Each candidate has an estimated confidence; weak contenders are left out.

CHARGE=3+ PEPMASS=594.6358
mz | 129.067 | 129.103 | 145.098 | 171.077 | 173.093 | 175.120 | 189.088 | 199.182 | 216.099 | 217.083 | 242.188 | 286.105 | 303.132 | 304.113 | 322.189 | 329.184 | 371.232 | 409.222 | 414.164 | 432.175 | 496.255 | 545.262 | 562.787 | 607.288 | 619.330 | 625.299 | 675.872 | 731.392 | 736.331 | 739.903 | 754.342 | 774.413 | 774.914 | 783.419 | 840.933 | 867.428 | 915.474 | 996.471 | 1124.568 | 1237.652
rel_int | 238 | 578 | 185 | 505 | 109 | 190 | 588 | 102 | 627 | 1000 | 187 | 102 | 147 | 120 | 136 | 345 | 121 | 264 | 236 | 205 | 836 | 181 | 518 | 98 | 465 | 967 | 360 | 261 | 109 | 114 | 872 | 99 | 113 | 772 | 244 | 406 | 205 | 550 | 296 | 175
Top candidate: TDSQILKELEESSFR
Assignment confidence: 99%
Modified residues: none
Precursor mass error: +0.7 ppm
Share of listed intensity explained: 85%
Cleavages seen: 14 of 14
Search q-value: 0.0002
From protein: Insulin receptor (INSR, P06213)
Location: 715-729
Precursor neutral mass: 1780.886 Da
Stretches of unproven order: none
Labelled peaks: {"217.083": "b2", "625.299": "y5", "754.342": "y6", "496.255": "y4", "783.419": "y13++", "216.099": "internal SQ", "189.088": "a2", "996.471": "y8", "562.787": "y9++", "619.330": "y10++", "867.428": "y7", "675.872": "y11++", "329.184": "internal SQI", "1124.568": "y9", "409.222": "y3", "731.392": "y12-NH3++", "840.933": "y14++", "414.164": "b4-H2O", "432.175": "b4", "175.120": "y1", "242.188": "internal LK", "545.262": "b5", "1237.652": "y10", "322.189": "y2", "371.232": "internal LKE", "304.113": "b3", "739.903": "y12++", "774.914": "y13-H2O++ 13C", "736.331": "y6-H2O", "286.105": "b3-H2O", "774.413": "y13-H2O++", "607.288": "y5-H2O"}

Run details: This one is from Homo sapiens. Sample conditions: strain: HepG2; material: cells; genotype: ectopic expression of FLAG-tagged insulin receptor; extract: anti-FLAG immunoprecipitation of insulin receptor, on-bead trypsin digest. Proteins were cut into peptides with trypsin. Note that the data were acquired on Orbitrap Fusion Lumos with HCD fragmentation.